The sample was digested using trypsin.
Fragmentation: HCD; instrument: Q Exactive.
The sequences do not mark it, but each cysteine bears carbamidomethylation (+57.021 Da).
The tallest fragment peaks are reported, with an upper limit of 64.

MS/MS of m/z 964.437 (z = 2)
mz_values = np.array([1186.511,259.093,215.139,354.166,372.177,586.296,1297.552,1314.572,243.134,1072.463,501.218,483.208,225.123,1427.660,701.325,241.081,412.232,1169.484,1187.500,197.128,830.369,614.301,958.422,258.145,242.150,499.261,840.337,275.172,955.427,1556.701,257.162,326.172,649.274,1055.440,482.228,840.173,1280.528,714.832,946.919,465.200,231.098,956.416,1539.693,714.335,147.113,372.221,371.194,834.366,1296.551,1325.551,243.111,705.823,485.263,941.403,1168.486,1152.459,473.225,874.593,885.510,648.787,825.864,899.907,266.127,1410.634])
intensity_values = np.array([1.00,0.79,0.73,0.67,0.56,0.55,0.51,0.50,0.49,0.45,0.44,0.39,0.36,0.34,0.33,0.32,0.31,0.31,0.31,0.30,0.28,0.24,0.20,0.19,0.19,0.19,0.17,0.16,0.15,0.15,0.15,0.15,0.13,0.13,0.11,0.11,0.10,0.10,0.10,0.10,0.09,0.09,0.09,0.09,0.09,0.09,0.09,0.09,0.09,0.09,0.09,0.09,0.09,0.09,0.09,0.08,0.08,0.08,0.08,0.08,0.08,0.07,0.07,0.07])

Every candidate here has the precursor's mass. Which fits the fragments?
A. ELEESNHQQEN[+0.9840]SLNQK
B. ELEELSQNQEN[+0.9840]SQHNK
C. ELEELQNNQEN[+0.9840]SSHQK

(C)
Matched b and y ions stand at 9 for A, 12 for B and 19 for C.

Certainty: 99%
Explained peaks: y10 1186.511; int(EE) 259.093; a2 215.139; b3-H2O 354.166; b3 372.177; y5 586.296; y11-NH3 1297.552; y11 1314.572; b2 243.134; y9 1072.463; b4 501.218; b4-H2O 483.208; b2-H2O 225.123; y12 1427.660; y6 701.325; int(EE-H2O) 241.081; y3 412.232; y10-NH3 1169.484; y7 830.369; b5 614.301; y8 958.422; y2-NH3 258.145; int(LQ) 242.150; y4 499.261; y2 275.172; prec-H2O²⁺ 955.427; y13 1556.701; y2-H2O 257.162; y11-NH3²⁺ 649.274; y9-NH3 1055.440; y4-NH3 482.228; y12²⁺+i 714.832; int(EE-CO) 231.098; y13-NH3 1539.693; y12²⁺ 714.335; y1 147.113; int(ELQ) 371.194; y14-H2O²⁺ 834.366; y11-H2O 1296.551; b11-NH3 1325.551; int(QN) 243.111; y12-NH3²⁺ 705.823; int(LEEL) 485.263; y8-NH3 941.403; y10-H2O 1168.486; a4 473.225; y11-H2O²⁺ 648.787; y15²⁺ 899.907; int(HQ) 266.127; y12-NH3 1410.634